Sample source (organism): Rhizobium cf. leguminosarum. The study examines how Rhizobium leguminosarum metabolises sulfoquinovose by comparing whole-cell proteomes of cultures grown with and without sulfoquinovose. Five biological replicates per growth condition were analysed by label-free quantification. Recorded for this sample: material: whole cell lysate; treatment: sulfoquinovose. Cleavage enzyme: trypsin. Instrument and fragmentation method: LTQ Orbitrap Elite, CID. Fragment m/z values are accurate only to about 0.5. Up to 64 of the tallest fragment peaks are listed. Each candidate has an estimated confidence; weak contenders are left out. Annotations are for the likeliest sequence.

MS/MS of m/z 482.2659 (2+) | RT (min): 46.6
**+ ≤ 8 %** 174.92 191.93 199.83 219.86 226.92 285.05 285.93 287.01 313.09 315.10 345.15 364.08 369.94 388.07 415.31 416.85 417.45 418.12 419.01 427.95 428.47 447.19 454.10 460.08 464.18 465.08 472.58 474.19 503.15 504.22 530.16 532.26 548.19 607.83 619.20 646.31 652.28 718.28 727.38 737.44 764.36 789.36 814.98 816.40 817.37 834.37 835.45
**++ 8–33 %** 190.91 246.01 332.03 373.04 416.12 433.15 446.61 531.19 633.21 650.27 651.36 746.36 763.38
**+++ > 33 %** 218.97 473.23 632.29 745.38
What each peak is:
- 190.91: a2+
- 218.97: b2+
- 246.01: y2+
- 332.03: b3+
- 345.15: y3+
- 373.04: y7++
- 416.12: y4+
- 433.15: b4+
- 446.61: y8++
- 473.23: p-H2O++
- 530.16: b5-H2O+
- 531.19: y5+
- 532.26: y5+ isotope
- 548.19: b5+
- 619.20: b6+
- 632.29: y6+
- 633.21: y6+ isotope
- 718.28: b7+
- 727.38: y7-H2O+
- 745.38: y7+
- 746.36: y7+ isotope
- 789.36: b8+
Call: AFLTDAVAR
How sure: high
Not ruled out: n/a
Elemental formula: C43H70N12O13; Mass error: -1.3 ppm; Intensity explained: 76%; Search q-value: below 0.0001; Precursor neutral mass: 962.517 Da; Stretches of unproven order: none